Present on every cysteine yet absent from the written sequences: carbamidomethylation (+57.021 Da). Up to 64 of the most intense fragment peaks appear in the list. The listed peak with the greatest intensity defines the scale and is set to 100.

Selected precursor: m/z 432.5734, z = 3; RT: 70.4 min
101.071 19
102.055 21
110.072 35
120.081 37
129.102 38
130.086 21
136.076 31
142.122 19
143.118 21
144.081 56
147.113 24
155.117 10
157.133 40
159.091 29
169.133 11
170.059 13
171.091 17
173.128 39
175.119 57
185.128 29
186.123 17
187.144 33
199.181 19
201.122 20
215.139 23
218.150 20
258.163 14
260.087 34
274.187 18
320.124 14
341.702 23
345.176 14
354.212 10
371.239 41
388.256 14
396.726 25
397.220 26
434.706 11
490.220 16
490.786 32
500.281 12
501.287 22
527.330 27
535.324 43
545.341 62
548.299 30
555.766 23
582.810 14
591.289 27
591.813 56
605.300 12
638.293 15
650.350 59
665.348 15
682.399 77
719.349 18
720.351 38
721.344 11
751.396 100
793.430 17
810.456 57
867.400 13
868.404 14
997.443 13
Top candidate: LSDGIQHLGSLR - 99%
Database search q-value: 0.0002
Protein: Sodium- and chloride-dependent GABA transporter 2 (Slc6a13, P31649)
Order not shown by the fragments: G4-I5, L8-L11
Marked peaks: imm. Q (101.071); imm. H (110.072); a(2) (173.128); y(1) (175.119); b(2) (201.122); int. SDG (260.087); y(6)++ (341.702); y(7)-H2O++ (396.726); y(7)-NH3++ (397.220); y(9)++ (490.786); y(5)-H2O (527.330); y(5) (545.341); y(10)++ (548.299); y(11)-H2O++ (582.810); y(11)++ (591.813); y(6) (682.399); y(7)-NH3 (793.430); y(7) (810.456)
Further peaks fit a co-eluting peptide: ITDFGLAK, 2+, precursor 432.74. Ions: y(1) (147.113); b(2) (215.139); y(2) (218.150); y(4) (388.256); y(5) (535.324); y(6) (650.350); y(7) (751.396)

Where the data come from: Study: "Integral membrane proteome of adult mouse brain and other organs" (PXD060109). Taxon: Mus musculus. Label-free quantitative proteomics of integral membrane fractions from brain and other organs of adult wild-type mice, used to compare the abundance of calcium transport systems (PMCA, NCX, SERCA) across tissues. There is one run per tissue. Sample details: genotype: wild type; material: kidney; extract: integral membrane fraction (carbonate-extracted); time: adult. The protease used was trypsin.